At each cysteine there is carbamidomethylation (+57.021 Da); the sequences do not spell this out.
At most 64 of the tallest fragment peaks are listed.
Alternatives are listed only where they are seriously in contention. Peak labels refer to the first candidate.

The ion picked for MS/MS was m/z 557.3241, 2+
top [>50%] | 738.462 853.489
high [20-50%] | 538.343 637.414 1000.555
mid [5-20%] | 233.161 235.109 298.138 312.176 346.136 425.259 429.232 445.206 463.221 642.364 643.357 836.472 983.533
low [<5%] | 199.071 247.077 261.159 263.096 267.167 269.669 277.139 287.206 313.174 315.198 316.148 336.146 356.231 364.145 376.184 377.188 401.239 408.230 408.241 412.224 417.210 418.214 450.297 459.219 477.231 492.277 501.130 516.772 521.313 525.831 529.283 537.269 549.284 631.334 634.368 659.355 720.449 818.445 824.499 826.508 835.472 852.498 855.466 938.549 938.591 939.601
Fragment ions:
y2+ +HR: 312.176
y3+ +I: 425.259
y4+ +I: 538.343
y5+ +V: 637.414
y6+ +T: 738.462
y7+ +D: 853.489
y8+ +F: 1000.555
b2+ +IF: 261.159
b3+ +D: 376.184
b4+ +T: 477.231
y3-NH3+: 408.230
y4-NH3+: 521.313
y6-H2O+: 720.449
y7-H2O+: 835.472
y8-NH3+: 983.533
b4-H2O+: 459.219
a2+: 233.161
int DTV-H2O: 298.138
int DTV: 316.148
int DTVI: 429.232
Best hit: IFDTVIIHR, very strong
Modifications: none | Calculated monoisotopic mass: 1112.6342 Da | Precursor mass error: -0.5 ppm | Share of listed intensity explained: 65% | Backbone bonds with an ion: 7 of 8 | Source protein: Bis(monoacylglycero)phosphate synthase CLN5 (Cln5, Q3UMW8) | Protein's organism: Mus musculus | Order not fixed by the main ion series: H8-R9

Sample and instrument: Material from Mus musculus was analysed. The sample: material: spleen macrophages; health: beta-thalassemia; genotype: Hbbth3/+ (heterozygous beta1/beta2 globin deletion). Proteins were cut into peptides with trypsin. The instrument in this experiment was timsTOF Pro 2.